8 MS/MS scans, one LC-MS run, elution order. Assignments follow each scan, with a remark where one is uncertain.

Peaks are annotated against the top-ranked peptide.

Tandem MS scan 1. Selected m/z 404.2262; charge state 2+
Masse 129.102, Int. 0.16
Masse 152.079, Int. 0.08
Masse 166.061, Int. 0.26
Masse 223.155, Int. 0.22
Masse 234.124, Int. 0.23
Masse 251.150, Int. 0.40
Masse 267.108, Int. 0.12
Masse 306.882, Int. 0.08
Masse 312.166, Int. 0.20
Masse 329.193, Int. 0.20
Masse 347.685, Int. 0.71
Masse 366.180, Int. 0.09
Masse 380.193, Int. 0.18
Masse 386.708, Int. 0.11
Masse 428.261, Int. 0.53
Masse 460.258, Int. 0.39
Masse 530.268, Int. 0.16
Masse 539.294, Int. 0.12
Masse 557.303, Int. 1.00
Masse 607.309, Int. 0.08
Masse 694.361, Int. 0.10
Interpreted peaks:
mz,ion
557.303,y5
347.685,y6++
428.261,y4
251.150,b2
223.155,a2
329.193,y3
312.166,y3-NH3
380.193,b3
539.294,y5-H2O
267.108,HE internal
694.361,y6
366.180,HEV internal
Peptide call: LHEVGPR
Confidence in the match: very strong, 99%
Mods: none
Share of listed intensity explained: 71%
Order taken from the database: G5-R7

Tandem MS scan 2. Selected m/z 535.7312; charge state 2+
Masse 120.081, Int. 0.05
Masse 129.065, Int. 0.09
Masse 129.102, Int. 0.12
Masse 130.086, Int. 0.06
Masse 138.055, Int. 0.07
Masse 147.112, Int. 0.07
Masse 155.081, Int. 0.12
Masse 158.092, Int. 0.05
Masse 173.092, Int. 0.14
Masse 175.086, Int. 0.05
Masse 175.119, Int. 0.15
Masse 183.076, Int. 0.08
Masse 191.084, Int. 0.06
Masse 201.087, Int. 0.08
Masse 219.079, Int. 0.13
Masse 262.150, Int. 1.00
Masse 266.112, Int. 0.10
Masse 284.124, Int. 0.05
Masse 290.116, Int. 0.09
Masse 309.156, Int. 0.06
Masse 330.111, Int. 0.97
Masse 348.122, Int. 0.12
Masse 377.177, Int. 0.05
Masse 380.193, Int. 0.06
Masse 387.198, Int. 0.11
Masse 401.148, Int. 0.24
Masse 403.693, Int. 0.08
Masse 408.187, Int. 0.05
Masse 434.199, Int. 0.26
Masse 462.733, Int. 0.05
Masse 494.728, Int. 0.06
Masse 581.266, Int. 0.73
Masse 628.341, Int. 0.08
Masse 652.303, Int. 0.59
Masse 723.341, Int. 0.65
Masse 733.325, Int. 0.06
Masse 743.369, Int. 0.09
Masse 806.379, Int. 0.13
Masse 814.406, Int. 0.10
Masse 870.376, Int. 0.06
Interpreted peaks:
mz,ion
262.150,y2
330.111,b3-H2O
581.266,y5
723.341,y7
652.303,y6
434.199,y4
401.148,b4-H2O
175.119,y1
173.092,a2
219.079,AM(ox) internal
806.379,y8-CH4SO
348.122,b3
290.116,AM(ox)A internal
183.076,b2-H2O
201.087,b2
191.084,AM(ox)-CO internal
870.376,y8
120.081,F immonium
158.092,y1-NH3
377.177,y3
284.124,b3-CH4SO
Peptide call: EAM(ox)AAFGDSR
Confidence in the match: very strong, 99%
Mods: oxidation on M3
Share of listed intensity explained: 79%
Order taken from the database: E1-A2

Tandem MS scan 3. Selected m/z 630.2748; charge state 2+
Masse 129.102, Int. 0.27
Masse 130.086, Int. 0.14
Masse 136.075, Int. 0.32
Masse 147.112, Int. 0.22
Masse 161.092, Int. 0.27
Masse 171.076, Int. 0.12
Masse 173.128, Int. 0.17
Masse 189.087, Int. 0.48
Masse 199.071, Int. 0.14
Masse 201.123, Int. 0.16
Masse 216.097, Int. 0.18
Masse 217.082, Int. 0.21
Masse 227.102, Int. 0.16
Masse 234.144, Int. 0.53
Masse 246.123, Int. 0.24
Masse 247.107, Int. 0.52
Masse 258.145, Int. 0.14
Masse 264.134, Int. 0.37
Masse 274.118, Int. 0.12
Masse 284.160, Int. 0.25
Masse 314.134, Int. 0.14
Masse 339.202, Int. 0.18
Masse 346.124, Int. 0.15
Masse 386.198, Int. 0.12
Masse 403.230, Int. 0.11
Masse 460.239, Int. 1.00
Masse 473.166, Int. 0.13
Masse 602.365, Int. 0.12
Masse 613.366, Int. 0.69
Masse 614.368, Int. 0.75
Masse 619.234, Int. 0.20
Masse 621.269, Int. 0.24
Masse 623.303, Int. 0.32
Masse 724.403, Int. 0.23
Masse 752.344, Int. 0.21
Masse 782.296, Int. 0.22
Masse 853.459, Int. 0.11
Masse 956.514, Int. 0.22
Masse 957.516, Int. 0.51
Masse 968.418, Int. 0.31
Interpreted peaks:
mz,ion
460.239,y4
234.144,y2
264.134,a2
623.303,y5
136.075,Y immonium
968.418,y8
129.102,y1-H2O
621.269,p-H2O++
147.112,y1
782.296,b6-H2O
752.344,y6
619.234,b5-H2O
346.124,SEE internal
314.134,PES internal
130.086,y1-NH3
274.118,b2-H2O
Peptide call: QYSEEYPESK
Confidence in the match: very strong, 99%
Mods: none
Share of listed intensity explained: 43%
Order taken from the database: Q1-Y2, S3-E4, P7-E8

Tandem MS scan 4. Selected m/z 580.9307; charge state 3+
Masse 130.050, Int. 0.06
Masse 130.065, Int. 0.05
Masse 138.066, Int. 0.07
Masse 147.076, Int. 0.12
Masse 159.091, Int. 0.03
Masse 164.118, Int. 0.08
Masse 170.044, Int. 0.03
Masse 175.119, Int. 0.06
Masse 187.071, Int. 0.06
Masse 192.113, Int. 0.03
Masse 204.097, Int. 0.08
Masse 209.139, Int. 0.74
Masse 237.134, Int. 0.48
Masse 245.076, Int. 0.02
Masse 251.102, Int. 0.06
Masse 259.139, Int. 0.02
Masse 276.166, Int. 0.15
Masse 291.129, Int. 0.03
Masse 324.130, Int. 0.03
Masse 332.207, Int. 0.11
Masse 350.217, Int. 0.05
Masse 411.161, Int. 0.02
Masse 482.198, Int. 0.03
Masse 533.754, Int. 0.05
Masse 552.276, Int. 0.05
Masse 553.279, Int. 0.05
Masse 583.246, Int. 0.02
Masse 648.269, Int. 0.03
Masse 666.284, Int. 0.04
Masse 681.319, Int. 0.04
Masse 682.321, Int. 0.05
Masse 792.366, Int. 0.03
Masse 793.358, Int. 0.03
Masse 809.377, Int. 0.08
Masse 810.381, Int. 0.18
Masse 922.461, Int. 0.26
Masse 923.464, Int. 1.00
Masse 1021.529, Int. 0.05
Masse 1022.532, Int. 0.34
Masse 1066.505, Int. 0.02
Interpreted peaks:
mz,ion
533.754,y9++
1066.505,y9
Peptide call: ETDELSPGEEYDTKK
Confidence in the match: weak, 60%
Apparently also in the isolation window: HVIQEFETR, charge 2, m/z 579.80; its peaks: y1 175.119, b2 237.134, y2 276.166, b3 350.217, y4 552.276, y5 681.319, y6 809.377, y7 922.461, y8 1021.529

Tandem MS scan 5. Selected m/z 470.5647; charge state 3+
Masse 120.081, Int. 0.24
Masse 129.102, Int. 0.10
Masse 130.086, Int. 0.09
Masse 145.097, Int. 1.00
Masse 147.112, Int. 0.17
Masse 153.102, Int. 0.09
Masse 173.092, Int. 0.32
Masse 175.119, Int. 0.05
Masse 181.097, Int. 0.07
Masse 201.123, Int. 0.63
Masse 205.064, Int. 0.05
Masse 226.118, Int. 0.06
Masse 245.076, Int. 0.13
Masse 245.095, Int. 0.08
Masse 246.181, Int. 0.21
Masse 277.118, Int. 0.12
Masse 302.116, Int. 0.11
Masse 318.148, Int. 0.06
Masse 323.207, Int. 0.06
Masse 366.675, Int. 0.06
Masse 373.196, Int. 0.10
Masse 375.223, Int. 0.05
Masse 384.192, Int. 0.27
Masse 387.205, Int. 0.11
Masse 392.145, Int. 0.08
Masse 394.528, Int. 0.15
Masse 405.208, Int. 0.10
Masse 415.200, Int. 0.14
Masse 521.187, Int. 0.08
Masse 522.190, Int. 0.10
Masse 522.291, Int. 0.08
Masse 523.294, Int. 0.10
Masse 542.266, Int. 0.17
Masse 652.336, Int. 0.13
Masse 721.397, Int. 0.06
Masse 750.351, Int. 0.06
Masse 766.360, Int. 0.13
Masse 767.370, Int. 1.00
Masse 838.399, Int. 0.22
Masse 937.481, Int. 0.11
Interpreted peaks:
mz,ion
767.370,y6
201.123,a2
384.192,y6++
542.266,y4
394.528,y10+++
415.200,IPM(ox)G internal
302.116,PM(ox)G internal
937.481,y8
405.208,y3
318.148,M(ox)GI internal
750.351,y6-NH3
175.119,y1
Peptide call: DIPM(ox)GIPQHTER
Confidence in the match: strong, 90%
Mods: oxidation on M4
Share of listed intensity explained: 41%
Order taken from the database: D1-I2, P3-M4, G5-I6, P7-Q8, T10-E11

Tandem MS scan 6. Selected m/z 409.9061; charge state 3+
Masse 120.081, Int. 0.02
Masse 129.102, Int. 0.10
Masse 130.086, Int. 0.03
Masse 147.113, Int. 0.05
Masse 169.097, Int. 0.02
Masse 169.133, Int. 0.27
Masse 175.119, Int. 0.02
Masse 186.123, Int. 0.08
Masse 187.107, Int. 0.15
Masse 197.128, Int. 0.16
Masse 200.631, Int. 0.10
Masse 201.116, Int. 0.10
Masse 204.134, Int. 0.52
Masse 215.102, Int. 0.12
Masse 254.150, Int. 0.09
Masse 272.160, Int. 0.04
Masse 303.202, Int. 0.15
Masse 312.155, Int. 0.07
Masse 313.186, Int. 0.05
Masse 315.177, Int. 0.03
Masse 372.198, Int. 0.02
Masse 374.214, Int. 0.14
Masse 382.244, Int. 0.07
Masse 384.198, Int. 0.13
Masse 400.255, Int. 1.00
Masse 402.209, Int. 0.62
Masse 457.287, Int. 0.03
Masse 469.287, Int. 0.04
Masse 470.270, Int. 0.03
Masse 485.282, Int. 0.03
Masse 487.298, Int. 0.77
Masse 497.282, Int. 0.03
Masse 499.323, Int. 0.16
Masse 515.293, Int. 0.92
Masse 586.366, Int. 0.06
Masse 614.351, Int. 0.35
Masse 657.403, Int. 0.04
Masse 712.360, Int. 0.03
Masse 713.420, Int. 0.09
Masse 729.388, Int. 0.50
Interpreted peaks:
mz,ion
400.255,y4
515.293,b5
487.298,a5
402.209,b4
204.134,y2
729.388,b7
614.351,p++
169.133,VP-CO internal
499.323,y5
197.128,VP internal
303.202,y3
187.107,y2-NH3
374.214,a4
384.198,b4-H2O
215.102,VD internal
129.102,y1-H2O
200.631,y4++
254.150,PVG internal
713.420,y7
186.123,y2-H2O
312.155,DVP internal
382.244,y4-H2O
147.113,y1
497.282,b5-H2O
315.177,b3
130.086,y1-NH3
712.360,b7-NH3
Peptide call: RTGSIVDVPVGK
Confidence in the match: very strong, 99%
Mods: none
Share of listed intensity explained: 93%
Order taken from the database: R1-G3, V6-D7

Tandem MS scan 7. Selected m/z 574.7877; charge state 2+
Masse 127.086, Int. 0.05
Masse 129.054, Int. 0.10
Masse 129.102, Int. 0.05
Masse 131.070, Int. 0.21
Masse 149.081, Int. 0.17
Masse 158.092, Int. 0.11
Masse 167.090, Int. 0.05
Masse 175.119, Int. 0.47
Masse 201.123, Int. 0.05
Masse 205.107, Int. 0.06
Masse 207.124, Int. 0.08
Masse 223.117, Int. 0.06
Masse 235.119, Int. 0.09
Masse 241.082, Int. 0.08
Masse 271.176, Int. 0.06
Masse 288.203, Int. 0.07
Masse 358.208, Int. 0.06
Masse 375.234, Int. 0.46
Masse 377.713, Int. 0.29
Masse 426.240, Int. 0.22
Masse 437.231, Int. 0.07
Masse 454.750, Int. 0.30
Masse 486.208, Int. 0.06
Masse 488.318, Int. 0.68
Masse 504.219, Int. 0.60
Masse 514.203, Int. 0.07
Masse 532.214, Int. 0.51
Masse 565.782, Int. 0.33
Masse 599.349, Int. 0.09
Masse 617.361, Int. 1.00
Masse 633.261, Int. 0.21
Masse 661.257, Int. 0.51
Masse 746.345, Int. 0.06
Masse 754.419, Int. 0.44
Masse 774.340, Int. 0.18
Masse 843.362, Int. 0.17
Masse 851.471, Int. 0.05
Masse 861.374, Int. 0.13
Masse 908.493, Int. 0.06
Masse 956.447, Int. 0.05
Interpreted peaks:
mz,ion
617.361,y5
488.318,y4
504.219,a5
661.257,b6
532.214,b5
175.119,y1
375.234,y3
754.419,y6
565.782,p-H2O++
454.750,y8++
377.713,y6++
426.240,y7++
633.261,a6
774.340,b7
843.362,b8-H2O
861.374,b8
158.092,y1-NH3
599.349,y5-H2O
235.119,PH internal
207.124,PH-CO internal
241.082,b2
288.203,y2
514.203,b5-H2O
746.345,a7
358.208,y3-NH3
908.493,y8
271.176,y2-NH3
956.447,b9-H2O
201.123,IS internal
851.471,y7
Peptide call: (pyro)-QEGPHEISLR
Confidence in the match: very strong, 99%
Mods: cyclisation to pyroglutamate on the N-terminus
Share of listed intensity explained: 89%
Order taken from the database: Q1-E2

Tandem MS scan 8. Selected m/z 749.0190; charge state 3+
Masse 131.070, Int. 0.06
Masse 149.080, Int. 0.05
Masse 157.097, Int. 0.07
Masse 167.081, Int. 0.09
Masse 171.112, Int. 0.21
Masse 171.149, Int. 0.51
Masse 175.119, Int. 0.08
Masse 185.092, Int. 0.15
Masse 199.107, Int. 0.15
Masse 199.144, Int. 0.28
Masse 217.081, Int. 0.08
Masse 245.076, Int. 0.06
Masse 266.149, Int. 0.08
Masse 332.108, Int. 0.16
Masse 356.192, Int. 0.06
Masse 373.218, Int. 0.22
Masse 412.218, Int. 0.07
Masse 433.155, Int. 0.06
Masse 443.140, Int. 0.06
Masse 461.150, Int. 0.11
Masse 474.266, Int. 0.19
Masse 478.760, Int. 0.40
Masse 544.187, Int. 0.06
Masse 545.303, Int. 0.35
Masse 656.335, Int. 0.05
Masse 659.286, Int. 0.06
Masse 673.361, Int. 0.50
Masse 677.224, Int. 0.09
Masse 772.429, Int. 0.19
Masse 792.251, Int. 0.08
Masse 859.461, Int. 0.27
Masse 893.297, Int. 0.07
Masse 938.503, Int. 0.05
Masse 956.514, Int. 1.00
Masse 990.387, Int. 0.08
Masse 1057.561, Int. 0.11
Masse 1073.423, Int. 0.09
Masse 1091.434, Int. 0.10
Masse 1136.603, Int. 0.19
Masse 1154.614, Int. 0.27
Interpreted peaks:
mz,ion
956.514,y9
171.149,a2
673.361,y6
478.760,y9++
545.303,y5
199.144,b2
859.461,y8
1154.614,y11
373.218,y3
171.112,TP-CO internal
474.266,y4
772.429,y7
1136.603,y11-H2O
332.108,TDD internal
199.107,TP internal
185.092,PS internal
1057.561,y10
461.150,TDDE internal
1091.434,b10
167.081,PS-H2O internal
1073.423,b10-H2O
217.081,TD internal
990.387,b9
175.119,y1
157.097,PS-CO internal
412.218,PSVQ internal
659.286,b6
245.076,DE internal
433.155,TDDT internal
356.192,y3-NH3
656.335,y6-NH3
938.503,y9-H2O
Peptide call: VVTDDETDDTPTPSVQATPTR
Confidence in the match: very strong, 99%
Mods: none
Share of listed intensity explained: 92%
Order taken from the database: T3-E6, T7-D9, P19-T20

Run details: This one is from Marchantia polymorpha. The protease here was trypsin. The measurements used Orbitrap Exploris 480 as the mass spectrometer and HCD for fragmentation.